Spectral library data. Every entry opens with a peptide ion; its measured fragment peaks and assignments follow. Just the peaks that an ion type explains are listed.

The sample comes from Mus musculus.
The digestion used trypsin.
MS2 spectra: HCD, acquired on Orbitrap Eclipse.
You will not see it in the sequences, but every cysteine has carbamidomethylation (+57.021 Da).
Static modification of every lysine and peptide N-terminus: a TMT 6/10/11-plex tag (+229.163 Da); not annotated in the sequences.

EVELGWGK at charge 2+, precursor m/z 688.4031
230.170,999 (whole tag); 331.218,123 (a_1); 359.212,218 (b_1); 376.275,456 (y_1); 430.286,70 (a_2)
433.296,84 (y_2); 458.281,70 (b_2); 559.329,78 (a_3); 587.323,142 (b_3); 676.397,51 (y_4)
700.407,53 (b_4); 757.430,44 (b_5); 789.480,55 (y_5)
Probability correct: 99%

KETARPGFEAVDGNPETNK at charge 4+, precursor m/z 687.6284
199.108,174 (internal PE-CO); 227.102,103 (internal PE); 230.170,999 (whole tag); 376.276,448 (y_1); 400.229,64 (y_5-H2O^2)
473.292,53 (y_2-NH3); 490.319,260 (y_2); 492.286,63 (b_9^3); 492.620,74 (b_9^3 isotope); 514.319,49 (b_5-NH3^2)
515.965,52 (b_10^3); 516.299,53 (b_10^3 isotope); 587.330,82 (b_12^3); 587.428,38 (b_1); 587.664,107 (b_12^3 isotope)
591.366,459 (y_3); 606.337,49 (b_13^3); 702.398,127 (y_4-H2O); 716.478,44 (b_2); 720.409,137 (y_4)
729.412,61 (b_9-NH3^2); 737.925,157 (b_9^2); 773.444,67 (b_10^2); 817.462,126 (y_5); 880.492,131 (b_12^2)
880.992,169 (b_12^2 isotope); 909.004,81 (b_13^2); 966.023,111 (b_14^2); 1027.626,48 (b_5-NH3)
Probability correct: 99%

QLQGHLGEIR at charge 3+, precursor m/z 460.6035
110.071,999 (imm. H); 112.087,26 (imm. R-NH3); 158.092,116 (y_1-NH3); 167.093,173 (internal GH-CO); 171.113,50 (internal LG)
175.119,348 (y_1); 187.071,54 (internal GE); 195.088,105 (internal GH); 223.155,70 (internal HL-CO); 230.170,464 (whole tag)
251.150,48 (internal HL); 271.176,156 (y_2-NH3); 288.203,446 (y_2); 300.155,138 (internal LGE); 308.172,35 (internal GHL)
330.234,244 (a_1); 358.229,819 (b_1); 397.229,40 (b_5^2); 443.318,123 (a_2); 457.240,45 (y_4-NH3)
471.313,401 (b_2); 474.267,347 (y_4); 570.324,34 (y_5-NH3); 571.376,92 (a_3); 587.351,347 (y_5)
599.371,402 (b_3); 628.397,32 (a_4); 639.366,68 (b_4-NH3); 656.392,359 (b_4); 724.410,44 (y_6)
781.430,85 (y_7); 1022.572,22 (y_9)
Probability correct: 99%